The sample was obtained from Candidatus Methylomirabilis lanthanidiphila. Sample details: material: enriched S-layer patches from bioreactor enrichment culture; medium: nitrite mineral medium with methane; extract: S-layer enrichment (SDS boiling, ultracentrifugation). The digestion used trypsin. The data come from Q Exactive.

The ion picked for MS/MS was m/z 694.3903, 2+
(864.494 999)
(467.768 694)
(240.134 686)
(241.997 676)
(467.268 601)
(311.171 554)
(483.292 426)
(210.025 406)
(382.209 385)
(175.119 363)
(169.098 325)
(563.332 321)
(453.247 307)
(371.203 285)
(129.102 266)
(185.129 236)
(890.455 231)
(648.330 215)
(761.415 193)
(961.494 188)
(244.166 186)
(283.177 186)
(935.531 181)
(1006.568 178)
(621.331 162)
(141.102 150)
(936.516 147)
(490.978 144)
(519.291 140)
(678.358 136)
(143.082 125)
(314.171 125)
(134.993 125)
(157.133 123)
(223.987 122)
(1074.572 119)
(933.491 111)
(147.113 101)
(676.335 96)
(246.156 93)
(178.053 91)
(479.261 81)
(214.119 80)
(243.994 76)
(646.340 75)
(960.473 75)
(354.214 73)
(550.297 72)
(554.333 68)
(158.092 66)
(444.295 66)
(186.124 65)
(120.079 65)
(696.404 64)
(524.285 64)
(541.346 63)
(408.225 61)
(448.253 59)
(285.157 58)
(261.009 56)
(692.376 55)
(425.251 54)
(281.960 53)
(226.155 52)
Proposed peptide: not identified